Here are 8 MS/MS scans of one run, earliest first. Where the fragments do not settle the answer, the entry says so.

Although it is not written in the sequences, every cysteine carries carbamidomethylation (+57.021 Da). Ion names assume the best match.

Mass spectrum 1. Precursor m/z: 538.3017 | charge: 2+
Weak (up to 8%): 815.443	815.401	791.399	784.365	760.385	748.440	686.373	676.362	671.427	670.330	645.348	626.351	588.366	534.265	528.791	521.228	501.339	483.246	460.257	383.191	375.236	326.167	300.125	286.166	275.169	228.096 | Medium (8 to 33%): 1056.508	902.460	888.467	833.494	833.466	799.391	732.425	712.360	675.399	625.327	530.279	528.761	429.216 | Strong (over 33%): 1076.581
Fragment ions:
275.169 → y2 +QK
501.339 → y4 +LI
588.366 → y5 +S
675.399 → y6 +S
732.425 → y7 +G
833.466 → y8 +T
815.443 → y8-18
326.167 → b3-18
383.191 → b4-18
670.330 → b7-18
Suggested sequence: EITGSSLIQK
Certainty: very strong
Runners-up: none in contention

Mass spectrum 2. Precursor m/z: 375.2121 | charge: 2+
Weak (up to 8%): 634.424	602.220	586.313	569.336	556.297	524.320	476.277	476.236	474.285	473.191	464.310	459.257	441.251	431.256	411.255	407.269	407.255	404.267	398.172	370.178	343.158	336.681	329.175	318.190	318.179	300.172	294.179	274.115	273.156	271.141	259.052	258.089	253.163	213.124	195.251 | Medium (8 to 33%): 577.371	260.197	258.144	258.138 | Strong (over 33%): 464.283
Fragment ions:
294.179 → y2 +FK
407.269 → y3 +I
343.158 → b4
Suggested sequence: VAGDIFK
Certainty: strong
Runners-up: none in contention

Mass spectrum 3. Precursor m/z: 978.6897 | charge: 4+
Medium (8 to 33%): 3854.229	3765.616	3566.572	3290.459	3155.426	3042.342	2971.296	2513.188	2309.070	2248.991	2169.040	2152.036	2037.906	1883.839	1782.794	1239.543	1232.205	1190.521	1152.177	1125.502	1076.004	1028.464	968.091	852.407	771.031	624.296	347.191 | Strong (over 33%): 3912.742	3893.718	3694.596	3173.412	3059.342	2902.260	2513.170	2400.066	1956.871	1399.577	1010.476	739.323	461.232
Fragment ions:
347.191 → y3 +EAK
461.232 → y4 +N
624.296 → y5 +Y
739.323 → y6 +D
852.407 → y7 +L
1010.476 → y9 +SA
1125.502 → y10 +D
1239.543 → y11 +N
1399.577 → y12 +C
1883.839 → b16
1028.464 → b18^2+ +AT
2169.040 → b19 +I
2400.066 → b21 +CA
2513.188 → b22 +L
2902.260 → b25 +CND
968.091 → b25^3+
3173.412 → b28 +SAL
3694.596 → b32
1232.205 → b32^3+
3765.616 → b33 +A
2037.906 → b18-18
1076.004 → b19-18^2+
2971.296 → b26-18
3042.342 → b27-18
3155.426 → b28-18
Suggested sequence: DDKPVNCHQYDGLVELATICALCNDSALDYNEAK
Certainty: strong
Runners-up: none in contention

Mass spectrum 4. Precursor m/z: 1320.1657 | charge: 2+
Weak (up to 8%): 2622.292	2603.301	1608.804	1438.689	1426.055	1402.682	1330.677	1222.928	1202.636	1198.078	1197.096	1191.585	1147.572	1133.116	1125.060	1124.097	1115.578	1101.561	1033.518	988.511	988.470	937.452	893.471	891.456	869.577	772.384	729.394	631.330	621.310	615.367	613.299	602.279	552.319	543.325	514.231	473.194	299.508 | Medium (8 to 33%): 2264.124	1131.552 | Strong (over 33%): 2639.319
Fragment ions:
543.325 → y4
1147.572 → y9
1438.689 → y11 +QY
2264.124 → y19
1197.096 → y20^2+ +E
891.456 → b8
988.470 → b9-17
Suggested sequence: VFEPFTGLNPVQYNPYTEPLWK
Certainty: strong
Runners-up: none in contention

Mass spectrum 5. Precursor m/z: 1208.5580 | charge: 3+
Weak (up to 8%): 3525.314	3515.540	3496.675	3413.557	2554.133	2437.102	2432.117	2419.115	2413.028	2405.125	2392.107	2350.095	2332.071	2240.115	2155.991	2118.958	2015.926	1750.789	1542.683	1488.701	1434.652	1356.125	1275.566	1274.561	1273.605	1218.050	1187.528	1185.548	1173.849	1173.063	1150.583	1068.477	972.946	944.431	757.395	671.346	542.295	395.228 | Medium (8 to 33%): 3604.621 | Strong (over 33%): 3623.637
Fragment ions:
395.228 → y3 +TFK
542.295 → y4 +F
757.395 → y6 +SQ
1187.528 → y9 +DWE
1274.561 → y10 +S
1488.701 → y12 +TL
972.946 → y16^2+
2015.926 → y17 +A
1173.063 → y20^2+ +DLT
2432.117 → y21 +S
1750.789 → b16
1068.477 → b19^2+ +QQE
2350.095 → b21 +TL
2437.102 → b22 +S
2118.958 → b19-17
2332.071 → b21-18
2419.115 → b22-18
3623.637 → precursor
1275.566 → y10 iso1
Suggested sequence: EALKDEYDDLSDLTAAQQETLSDWESQFTFK
Certainty: strong
Runners-up: none in contention

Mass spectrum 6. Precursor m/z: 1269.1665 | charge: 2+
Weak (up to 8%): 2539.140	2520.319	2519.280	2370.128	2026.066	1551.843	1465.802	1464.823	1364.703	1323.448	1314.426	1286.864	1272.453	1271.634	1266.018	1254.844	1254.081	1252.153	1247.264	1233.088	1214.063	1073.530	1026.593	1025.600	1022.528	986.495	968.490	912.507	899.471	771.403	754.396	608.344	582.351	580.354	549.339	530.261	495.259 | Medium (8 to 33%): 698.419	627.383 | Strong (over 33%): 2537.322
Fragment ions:
627.383 → y5
698.419 → y6 +A
912.507 → y8 +DV
1025.600 → y9 +I
1464.823 → y13
1551.843 → y14 +S
495.259 → b4
608.344 → b5 +L
771.403 → b6 +Y
899.471 → b7 +Q
986.495 → b8 +S
1073.530 → b9 +S
2026.066 → y18-17
968.490 → b8-18
2537.322 → precursor
Suggested sequence: LFSFLYQSSPDQVIDVAPELLR
Certainty: strong
Runners-up: none in contention

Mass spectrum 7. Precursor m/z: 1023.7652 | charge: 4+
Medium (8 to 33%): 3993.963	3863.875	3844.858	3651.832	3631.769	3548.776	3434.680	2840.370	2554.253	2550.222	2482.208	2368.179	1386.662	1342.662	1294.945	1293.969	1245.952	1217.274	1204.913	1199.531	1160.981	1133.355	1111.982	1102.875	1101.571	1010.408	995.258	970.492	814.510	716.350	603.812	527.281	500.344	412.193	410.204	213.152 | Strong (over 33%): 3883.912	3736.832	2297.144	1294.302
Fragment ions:
814.510 → y8
2297.144 → y19
2368.179 → y20 +A
2554.253 → y22 +AD
2840.370 → y26
3434.680 → y31
1245.952 → y34^3+ +STL
1293.969 → y36^3+ +GS
3631.769 → y33-17
527.281 → b6-18
2550.222 → b25-17
Suggested sequence: VIGSSTLALCHLASGAADAYYQFGLHCWDLAAATVIIR
Certainty: weak
Runners-up: none in contention

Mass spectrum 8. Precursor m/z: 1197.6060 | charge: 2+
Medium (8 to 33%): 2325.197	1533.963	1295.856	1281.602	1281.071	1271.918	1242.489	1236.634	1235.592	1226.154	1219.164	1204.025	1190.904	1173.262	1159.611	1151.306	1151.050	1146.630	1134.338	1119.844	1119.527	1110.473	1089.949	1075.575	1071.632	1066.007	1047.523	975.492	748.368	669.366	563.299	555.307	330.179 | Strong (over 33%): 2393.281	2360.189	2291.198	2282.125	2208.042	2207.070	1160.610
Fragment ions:
748.368 → y6
975.492 → y8 +NL
1159.611 → y10 +LA
1235.592 → b11
Suggested sequence: SVEALCDAYIILANLDATQWK
Certainty: weak
Runners-up: none in contention

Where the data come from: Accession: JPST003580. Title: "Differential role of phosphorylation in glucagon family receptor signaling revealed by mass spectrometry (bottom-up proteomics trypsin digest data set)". Sample: Homo sapiens. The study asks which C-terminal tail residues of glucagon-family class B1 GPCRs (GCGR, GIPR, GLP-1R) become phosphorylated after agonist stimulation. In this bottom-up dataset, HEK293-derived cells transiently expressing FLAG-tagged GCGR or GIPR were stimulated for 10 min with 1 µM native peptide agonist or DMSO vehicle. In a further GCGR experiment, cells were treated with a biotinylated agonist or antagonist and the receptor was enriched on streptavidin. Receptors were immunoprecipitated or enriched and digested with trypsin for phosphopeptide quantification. Recorded for this sample: strain: FreeStyle 293-F; material: cells; treatment: glucagon (1-29); dose: 1 µM; time: 10 min. Protein cleavage by trypsin.